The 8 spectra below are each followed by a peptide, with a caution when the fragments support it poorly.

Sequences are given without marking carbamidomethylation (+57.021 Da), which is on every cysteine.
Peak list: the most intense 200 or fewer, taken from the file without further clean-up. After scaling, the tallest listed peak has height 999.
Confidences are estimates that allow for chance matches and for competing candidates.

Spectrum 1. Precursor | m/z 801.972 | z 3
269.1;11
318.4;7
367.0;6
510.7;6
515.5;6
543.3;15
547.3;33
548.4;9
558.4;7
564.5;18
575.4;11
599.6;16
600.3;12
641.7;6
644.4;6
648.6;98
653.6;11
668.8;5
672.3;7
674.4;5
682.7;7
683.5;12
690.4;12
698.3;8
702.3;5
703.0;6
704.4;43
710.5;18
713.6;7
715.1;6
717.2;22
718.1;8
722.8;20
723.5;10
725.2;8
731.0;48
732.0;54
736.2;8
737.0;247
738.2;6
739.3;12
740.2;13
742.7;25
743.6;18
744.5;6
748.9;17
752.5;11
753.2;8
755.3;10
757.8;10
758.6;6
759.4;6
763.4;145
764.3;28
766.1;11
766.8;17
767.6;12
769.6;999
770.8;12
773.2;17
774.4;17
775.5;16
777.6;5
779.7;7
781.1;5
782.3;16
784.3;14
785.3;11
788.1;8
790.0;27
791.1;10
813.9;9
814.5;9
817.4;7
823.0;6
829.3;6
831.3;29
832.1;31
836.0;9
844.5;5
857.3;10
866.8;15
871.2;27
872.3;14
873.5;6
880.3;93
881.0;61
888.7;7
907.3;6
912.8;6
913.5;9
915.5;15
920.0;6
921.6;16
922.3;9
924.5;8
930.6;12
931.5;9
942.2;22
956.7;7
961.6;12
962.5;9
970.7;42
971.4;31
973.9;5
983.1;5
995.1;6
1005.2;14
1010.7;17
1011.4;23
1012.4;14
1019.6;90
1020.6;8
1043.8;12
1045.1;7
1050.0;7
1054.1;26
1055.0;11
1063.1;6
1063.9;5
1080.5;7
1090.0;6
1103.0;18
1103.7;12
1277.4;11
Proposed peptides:
1) AKS(+79.97)PT(+79.97)PSLS(+79.97)PARNS(+79.97)DQEGGGK (95%)
Elemental formula: C85H146N28O45P4
Marked peaks:
* 769.6 = prec-H3PO4+++
* 648.6 = y12++
* 880.3 = y16++
* 1019.6 = y18++
* 732.0 = y13++
* 547.3 = b5-H3PO4+
* 832.1 = y15++
* 971.4 = y9+
* 831.3 = y16-H3PO4++
* 1054.1 = y19-H3PO4++
* 1011.4 = b9-H3PO4+
* 942.2 = b8+
* 717.2 = b12++
* 722.8 = y13-H2O++
* 1012.4 = b9-H3PO4+ 13C
* 548.4 = b5-H3PO4+ 13C

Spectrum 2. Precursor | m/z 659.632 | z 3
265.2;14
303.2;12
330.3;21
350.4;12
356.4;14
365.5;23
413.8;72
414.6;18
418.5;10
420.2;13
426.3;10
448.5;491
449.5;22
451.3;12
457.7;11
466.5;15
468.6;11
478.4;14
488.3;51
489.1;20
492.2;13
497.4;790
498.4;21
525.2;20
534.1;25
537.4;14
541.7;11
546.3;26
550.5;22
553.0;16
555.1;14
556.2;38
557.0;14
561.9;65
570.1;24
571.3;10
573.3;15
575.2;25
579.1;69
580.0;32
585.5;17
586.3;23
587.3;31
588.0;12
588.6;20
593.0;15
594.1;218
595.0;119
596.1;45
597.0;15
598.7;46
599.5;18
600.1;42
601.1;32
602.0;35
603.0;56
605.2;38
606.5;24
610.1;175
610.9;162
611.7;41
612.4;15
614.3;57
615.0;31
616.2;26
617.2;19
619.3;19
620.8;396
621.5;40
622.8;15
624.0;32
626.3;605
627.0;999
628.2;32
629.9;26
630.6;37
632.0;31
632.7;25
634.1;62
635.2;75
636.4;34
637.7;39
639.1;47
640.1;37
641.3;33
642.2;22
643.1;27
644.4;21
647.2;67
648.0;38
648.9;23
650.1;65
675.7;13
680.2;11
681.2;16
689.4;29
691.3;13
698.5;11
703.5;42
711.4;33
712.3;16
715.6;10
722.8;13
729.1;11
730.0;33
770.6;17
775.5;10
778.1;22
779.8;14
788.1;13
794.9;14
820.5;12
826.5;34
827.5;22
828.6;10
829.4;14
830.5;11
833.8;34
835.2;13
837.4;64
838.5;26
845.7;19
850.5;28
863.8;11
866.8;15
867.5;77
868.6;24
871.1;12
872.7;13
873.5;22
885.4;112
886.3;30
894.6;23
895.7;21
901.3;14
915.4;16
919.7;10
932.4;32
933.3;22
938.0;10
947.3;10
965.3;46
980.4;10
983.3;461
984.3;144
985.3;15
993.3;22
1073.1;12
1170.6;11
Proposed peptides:
1) TSSKESS(+79.97)PVPS(+79.97)PTLDRK via the M+1 peak (20%)
2) TSS(+79.97)KESSPVPS(+79.97)PTLDRK via the M+1 peak (15%)
3) TS(+79.97)SKESSPVPS(+79.97)PTLDRK via the M+1 peak (5%)
These differ only in where the modification sits.
Marked peaks (best match):
* 627.0 = prec-H3PO4+++
* 497.4 = y8++
* 448.5 = y8-H3PO4++
* 983.3 = b9+
* 984.3 = b9+ 13C
* 885.4 = b9-H3PO4+ or y15-H2O++
* 689.4 = b7-H3PO4+
* 575.2 = b11-H3PO4++

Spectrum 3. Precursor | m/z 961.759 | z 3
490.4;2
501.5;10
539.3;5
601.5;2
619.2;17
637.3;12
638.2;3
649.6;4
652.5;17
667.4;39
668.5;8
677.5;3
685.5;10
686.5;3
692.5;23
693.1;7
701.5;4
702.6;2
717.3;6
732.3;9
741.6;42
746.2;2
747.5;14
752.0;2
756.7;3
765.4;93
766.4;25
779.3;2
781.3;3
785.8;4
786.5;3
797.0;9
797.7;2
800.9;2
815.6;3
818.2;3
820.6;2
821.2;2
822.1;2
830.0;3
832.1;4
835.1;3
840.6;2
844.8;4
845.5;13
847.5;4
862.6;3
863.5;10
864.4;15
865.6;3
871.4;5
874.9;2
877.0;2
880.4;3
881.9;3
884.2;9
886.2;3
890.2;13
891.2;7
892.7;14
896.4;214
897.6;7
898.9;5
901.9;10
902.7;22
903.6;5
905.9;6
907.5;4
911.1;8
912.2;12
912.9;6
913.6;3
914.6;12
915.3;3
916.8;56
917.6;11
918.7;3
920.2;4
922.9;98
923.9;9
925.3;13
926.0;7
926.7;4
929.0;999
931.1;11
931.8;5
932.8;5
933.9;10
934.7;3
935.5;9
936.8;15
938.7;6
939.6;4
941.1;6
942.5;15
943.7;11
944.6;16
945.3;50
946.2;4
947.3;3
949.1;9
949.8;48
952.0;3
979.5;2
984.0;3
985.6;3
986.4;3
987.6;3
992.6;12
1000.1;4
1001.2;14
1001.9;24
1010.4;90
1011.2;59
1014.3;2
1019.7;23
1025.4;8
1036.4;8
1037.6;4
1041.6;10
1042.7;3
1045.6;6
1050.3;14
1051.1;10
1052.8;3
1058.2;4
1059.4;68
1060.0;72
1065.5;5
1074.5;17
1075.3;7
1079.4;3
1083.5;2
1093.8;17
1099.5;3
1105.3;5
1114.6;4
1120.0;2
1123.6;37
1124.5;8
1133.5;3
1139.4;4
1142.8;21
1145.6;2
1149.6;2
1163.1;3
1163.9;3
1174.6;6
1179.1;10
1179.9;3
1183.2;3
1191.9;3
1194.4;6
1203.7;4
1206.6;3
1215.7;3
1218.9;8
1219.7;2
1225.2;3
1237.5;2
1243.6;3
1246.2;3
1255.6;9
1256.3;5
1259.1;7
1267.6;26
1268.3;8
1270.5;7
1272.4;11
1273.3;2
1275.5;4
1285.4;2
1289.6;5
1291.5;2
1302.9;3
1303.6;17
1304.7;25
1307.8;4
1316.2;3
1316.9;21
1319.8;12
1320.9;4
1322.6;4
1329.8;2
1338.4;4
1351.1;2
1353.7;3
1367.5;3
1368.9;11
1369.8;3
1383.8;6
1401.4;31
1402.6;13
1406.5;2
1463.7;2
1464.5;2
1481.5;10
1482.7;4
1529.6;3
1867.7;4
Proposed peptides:
1) HIKEEPLS(+79.97)EEEPCTSTAVPS(+79.97)PEKK via the M+1 peak (75%)
2) HIKEEPLSEEEPCTS(+79.97)TAVPS(+79.97)PEKK via the M+1 peak (10%)
These differ only in where the modification sits.
Marked peaks (best match):
* 929.0 = prec-H3PO4+++
* 765.4 = y6+
* 1010.4 = b18-H3PO4++ or b17++
* 667.4 = y6-H3PO4+
* 1401.4 = b11+
* 1267.6 = y22-H3PO4++
* 1304.7 = b22++
* 692.5 = y13-H3PO4++
* 1316.9 = y22++
* 1142.8 = b20-H3PO4++
* 1402.6 = b11+ 13C
* 668.5 = y6-H3PO4+ 13C

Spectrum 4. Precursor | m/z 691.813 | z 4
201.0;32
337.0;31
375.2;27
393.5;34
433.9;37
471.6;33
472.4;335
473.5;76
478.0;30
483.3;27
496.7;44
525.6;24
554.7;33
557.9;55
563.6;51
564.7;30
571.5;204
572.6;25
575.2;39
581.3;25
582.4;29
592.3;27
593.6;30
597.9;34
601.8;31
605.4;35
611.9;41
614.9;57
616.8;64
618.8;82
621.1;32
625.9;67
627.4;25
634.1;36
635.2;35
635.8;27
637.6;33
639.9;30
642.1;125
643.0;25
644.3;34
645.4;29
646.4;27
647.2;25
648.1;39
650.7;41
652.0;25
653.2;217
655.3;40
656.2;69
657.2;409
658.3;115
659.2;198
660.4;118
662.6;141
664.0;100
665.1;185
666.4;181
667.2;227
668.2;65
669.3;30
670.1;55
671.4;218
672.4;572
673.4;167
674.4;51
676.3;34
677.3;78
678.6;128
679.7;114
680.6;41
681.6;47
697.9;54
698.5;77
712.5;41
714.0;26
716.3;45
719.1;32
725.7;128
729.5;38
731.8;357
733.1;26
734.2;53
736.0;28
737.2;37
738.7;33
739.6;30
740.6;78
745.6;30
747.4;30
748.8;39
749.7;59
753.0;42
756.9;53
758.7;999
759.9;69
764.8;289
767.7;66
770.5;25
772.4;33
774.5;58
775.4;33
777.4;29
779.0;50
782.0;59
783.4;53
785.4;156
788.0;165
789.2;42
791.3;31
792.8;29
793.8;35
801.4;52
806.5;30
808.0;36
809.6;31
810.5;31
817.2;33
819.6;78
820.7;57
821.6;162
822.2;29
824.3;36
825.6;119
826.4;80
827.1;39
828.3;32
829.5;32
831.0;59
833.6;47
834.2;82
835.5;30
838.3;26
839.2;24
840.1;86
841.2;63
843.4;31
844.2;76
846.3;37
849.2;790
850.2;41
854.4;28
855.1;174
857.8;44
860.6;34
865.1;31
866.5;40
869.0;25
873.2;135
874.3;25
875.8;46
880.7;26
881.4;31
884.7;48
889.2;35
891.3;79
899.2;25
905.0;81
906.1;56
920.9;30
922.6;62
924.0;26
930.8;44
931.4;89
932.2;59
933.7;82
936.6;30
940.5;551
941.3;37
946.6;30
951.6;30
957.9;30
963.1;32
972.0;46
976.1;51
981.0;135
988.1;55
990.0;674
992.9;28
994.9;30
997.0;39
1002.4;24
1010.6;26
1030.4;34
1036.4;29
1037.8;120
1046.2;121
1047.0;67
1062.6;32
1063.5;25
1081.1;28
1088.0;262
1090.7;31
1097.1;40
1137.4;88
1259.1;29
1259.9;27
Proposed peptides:
1) AEALS(+79.97)SLHGDDQDSEDEVLTVPEVK via the M+1 peak (35%)
2) AEALSSLHGDDQDS(+79.97)EDEVLTVPEVK via the M+1 peak (30%)
3) AEALSS(+79.97)LHGDDQDSEDEVLTVPEVK via the M+1 peak (20%)
These differ only in where the modification sits.
Marked peaks (best match):
* 990.0 = b18++
* 672.4 = y6+
* 940.5 = b17++
* 472.4 = y4+
* 1088.0 = b20-H2O++
* 667.2 = prec-H3PO4++++
* 671.4 = y18+++
* 653.2 = b12++
* 571.5 = y5+
* 673.4 = y6+ 13C
* 785.4 = y7+
* 981.0 = b18-H2O++
* 664.0 = y12-H2O++
* 931.4 = b17-H2O++
* 473.5 = y4+ 13C
* 884.7 = y8+
* 572.6 = y5+ 13C

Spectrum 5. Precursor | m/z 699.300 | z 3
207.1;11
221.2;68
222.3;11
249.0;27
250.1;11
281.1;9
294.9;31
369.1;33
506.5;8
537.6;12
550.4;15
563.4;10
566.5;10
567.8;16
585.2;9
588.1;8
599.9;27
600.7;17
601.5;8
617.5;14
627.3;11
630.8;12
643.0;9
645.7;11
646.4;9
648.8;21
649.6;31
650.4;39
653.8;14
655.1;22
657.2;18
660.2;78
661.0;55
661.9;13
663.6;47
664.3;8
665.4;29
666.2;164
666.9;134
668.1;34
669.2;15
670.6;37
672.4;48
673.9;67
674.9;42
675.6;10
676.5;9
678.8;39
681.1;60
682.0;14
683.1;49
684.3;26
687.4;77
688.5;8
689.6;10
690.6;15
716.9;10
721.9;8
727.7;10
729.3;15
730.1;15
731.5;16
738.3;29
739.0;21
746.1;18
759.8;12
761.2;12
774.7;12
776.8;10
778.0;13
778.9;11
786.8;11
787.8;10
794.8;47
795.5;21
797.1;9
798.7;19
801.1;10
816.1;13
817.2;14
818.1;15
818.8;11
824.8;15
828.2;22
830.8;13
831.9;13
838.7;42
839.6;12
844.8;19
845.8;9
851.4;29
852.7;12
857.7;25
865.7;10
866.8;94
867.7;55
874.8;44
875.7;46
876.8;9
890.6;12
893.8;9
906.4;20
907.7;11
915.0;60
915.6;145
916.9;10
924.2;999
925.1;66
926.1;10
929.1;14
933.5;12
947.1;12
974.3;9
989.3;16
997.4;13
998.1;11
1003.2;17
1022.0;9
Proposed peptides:
1) TFNGSIELCRADS(+79.97)DSSQK via the M+1 peak (45%)
2) TFNGSIELCRADSDS(+79.97)SQK via the M+1 peak (30%)
3) TFNGSIELCRADSDSS(+79.97)QK via the M+1 peak (20%)
These differ only in where the modification sits.
Marked peaks (best match):
* 924.2 = y16++
* 666.2 = prec-H3PO4+++
* 866.8 = y15++
* 221.2 = a2+
* 683.1 = b12++
* 794.8 = y13++
* 738.3 = y12++
* 828.2 = y7-H2O+

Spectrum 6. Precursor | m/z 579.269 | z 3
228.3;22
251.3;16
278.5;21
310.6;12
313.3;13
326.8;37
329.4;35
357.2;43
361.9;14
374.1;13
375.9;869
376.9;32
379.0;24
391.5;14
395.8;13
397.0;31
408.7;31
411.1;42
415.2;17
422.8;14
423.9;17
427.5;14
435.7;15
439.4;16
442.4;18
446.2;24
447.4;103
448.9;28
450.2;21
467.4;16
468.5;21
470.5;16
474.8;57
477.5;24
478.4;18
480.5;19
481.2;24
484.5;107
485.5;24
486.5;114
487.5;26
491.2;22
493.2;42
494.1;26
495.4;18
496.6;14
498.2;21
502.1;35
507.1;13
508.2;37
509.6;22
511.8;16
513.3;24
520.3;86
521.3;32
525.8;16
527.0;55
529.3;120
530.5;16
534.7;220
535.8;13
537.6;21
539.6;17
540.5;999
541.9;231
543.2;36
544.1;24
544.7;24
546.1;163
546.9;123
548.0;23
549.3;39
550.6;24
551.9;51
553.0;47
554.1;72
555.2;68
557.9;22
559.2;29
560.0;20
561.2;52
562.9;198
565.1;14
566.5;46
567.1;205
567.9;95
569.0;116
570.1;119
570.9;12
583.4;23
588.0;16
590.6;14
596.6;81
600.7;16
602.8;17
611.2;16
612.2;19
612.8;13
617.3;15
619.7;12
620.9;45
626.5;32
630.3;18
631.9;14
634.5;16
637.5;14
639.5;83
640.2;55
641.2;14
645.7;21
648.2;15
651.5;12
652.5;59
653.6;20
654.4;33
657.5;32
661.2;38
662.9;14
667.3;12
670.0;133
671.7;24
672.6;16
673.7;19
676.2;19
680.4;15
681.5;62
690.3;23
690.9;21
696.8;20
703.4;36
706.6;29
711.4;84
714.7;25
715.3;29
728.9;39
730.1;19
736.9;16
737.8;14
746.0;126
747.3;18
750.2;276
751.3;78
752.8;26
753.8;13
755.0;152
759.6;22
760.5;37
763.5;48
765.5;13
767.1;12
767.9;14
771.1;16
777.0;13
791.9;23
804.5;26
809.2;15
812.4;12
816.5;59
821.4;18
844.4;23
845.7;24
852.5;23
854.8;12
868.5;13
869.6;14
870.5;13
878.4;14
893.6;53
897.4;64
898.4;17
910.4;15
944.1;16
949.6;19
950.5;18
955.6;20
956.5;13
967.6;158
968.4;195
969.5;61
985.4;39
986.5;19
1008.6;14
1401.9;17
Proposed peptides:
1) QS(+79.97)TFIKEAPS(+79.97)PTLR via the M+1 peak (45%)
2) QST(+79.97)FIKEAPS(+79.97)PTLR via the M+1 peak (35%)
3) QS(+79.97)TFIKEAPSPT(+79.97)LR via the M+1 peak (10%)
4) QST(+79.97)FIKEAPSPT(+79.97)LR via the M+1 peak (5%)
These differ only in where the modification sits.
Marked peaks (best match):
* 375.9 = y6++
* 750.2 = y6+
* 541.9 = b9++
* 968.4 = b8-NH3+
* 755.0 = y13-H3PO4++
* 670.0 = y11++
* 486.5 = y4+
* 484.5 = b8-H2O++
* 711.4 = y12-H2O++
* 596.6 = y10++
* 751.3 = y6+ 13C
* 969.5 = b8-NH3+ 13C
* 652.5 = y6-H3PO4+
* 816.5 = b7-H3PO4+
* 985.4 = b8+
* 408.7 = b7-H3PO4++
* 487.5 = y4+ 13C
* 446.2 = b4-H3PO4+
* 852.5 = y8-H3PO4+
* 653.6 = y6-H3PO4+ 13C
* 986.5 = b8+ 13C

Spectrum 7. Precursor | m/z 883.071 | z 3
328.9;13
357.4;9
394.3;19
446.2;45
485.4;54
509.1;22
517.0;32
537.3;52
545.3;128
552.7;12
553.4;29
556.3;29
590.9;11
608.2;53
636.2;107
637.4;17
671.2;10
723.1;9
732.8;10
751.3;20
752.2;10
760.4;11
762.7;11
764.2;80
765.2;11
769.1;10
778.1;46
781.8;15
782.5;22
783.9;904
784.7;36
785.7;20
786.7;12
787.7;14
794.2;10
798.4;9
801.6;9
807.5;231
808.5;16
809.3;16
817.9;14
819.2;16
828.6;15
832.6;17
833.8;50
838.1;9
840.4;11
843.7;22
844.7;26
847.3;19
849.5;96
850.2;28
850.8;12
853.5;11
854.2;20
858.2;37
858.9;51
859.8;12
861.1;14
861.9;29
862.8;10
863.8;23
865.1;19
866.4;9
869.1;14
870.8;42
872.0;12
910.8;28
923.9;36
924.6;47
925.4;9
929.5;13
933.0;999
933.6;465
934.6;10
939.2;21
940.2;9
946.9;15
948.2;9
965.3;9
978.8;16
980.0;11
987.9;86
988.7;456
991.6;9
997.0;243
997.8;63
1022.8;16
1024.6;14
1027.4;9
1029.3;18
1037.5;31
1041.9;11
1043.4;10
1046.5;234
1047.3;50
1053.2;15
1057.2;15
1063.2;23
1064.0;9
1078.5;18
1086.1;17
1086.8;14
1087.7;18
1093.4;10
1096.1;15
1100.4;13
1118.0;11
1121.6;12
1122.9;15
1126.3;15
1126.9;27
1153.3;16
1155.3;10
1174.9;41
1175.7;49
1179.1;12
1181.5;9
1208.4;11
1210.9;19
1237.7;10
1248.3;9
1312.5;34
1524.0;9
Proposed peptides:
1) EPAPCVQPPTVEANAMQTGDKT(+79.97)PK via the M+1 peak (85%)
2) EPAPCVQPPTVEANAMQT(+79.97)GDKTPK via the M+1 peak (10%)
These differ only in where the modification sits.
Elemental formula: C108H177N30O41PS2 | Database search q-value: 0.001
Marked peaks (best match):
* 933.0 = y17++
* 783.9 = y21+++
* 997.0 = y18++
* 1046.5 = y19++
* 807.5 = y22+++
* 636.2 = b6-H2O+ or y11++
* 987.9 = y18-H2O++
* 764.2 = b7-H2O+
* 537.3 = b5-H2O+
* 1174.9 = y21++
* 923.9 = y17-H2O++
* 1037.5 = y19-H2O++
* 553.4 = y4+
* 782.5 = b7+
* 765.2 = b7-H2O+ 13C

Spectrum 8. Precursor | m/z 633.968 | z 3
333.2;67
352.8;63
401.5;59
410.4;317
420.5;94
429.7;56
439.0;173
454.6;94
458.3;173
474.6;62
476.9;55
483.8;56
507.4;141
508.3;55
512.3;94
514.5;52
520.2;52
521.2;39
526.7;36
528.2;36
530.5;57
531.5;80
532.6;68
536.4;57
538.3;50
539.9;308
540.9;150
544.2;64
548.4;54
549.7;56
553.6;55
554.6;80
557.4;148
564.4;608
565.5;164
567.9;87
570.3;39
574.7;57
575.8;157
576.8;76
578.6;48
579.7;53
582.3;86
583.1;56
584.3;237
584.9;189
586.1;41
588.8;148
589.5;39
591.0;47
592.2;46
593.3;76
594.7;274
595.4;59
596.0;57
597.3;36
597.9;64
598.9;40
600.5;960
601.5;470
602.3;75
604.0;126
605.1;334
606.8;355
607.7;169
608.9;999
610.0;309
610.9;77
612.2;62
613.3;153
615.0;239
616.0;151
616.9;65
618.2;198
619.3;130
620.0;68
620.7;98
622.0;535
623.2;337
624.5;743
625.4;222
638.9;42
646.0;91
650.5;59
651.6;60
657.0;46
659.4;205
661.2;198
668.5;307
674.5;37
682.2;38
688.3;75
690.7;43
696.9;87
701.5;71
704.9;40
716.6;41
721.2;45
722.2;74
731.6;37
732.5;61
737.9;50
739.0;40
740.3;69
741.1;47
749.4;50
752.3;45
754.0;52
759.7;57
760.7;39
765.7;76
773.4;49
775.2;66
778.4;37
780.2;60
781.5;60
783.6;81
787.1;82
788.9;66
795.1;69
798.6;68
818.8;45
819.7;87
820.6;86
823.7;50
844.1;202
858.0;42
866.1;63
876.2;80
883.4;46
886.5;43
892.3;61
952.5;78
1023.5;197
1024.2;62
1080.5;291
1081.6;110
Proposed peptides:
1) LVS(+79.97)SKEDLAGPSAGSSSAR via the M+1 peak (55%)
2) LVSS(+79.97)KEDLAGPSAGSSSAR via the M+1 peak (35%)
These differ only in where the modification sits.
Marked peaks (best match):
* 564.4 = y6+
* 410.4 = y9++
* 668.5 = b13++
* 1080.5 = b10+
* 659.4 = b13-H2O++
* 844.1 = y17++
* 618.2 = y7-NH3+
* 1023.5 = b9+
* 439.0 = y10++
* 565.5 = y6+ 13C
* 507.4 = y5+ or y16+++
* 1081.6 = b10+ 13C
* 420.5 = b7++ or y4+
* 512.3 = b9++
* 696.9 = b14++
* 952.5 = b8+
* 333.2 = y3+
* 595.4 = b5+
* 778.4 = b17-H3PO4++

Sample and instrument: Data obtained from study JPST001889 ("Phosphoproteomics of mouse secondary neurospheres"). The sample originates from Mus musculus. Cleaved with trypsin. Mass spectrometer used: LTQ Orbitrap. Expect fragment mass errors of up to 0.5 m/z.